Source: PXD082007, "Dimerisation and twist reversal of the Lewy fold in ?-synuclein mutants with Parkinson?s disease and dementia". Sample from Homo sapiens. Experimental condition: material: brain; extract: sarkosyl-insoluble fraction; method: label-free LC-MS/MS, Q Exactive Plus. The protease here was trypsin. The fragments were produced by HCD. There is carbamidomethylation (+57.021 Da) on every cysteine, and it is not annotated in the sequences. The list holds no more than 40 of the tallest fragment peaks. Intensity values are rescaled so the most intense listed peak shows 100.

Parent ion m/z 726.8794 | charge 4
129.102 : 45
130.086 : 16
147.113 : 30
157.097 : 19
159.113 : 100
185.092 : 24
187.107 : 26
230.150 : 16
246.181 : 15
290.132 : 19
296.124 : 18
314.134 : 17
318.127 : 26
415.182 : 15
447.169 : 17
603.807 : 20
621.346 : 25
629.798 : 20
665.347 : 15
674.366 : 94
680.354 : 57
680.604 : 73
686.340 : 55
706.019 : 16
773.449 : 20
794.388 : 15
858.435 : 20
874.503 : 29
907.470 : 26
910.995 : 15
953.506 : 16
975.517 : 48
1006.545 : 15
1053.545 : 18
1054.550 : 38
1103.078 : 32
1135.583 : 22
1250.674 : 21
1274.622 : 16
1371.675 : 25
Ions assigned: a2 = 159.113 | y12(2+) = 674.366 | y25(4+) M+1 = 680.604 | y25(4+) = 680.354 | y1-18 = 129.102 | y9 = 1054.550 | y20(2+) = 1103.078 | y1 = 147.113 | b2 = 187.107 | y17(3+) = 621.346 | y11 = 1250.674 | y19(2+) = 1053.545 | int. PSE-18 = 296.124 | int. PSE = 314.134 | y8 = 953.506 | y1-17 = 130.086 | int. PSET = 415.182 | y2 = 246.181
Candidate sequences: {"SVPSETVVEDSRTGLPPVTDENHVIVK": "90%"}
Mods: none
Chemical formula: C125H206N34O45
Error: +0.3 ppm
Explained intensity: 57%
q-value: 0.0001
From protein: Microtubule-associated protein 2 (MAP2, P11137)
Neutral mass: 2903.488 Da
Probably co-isolated: MWEVLESTTQTK (2+), giving b2 = 318.127 | b3 = 447.169 | y6 = 665.347 | y7 = 794.388 | y8 = 907.470 | y9 = 1006.545 | y10 = 1135.583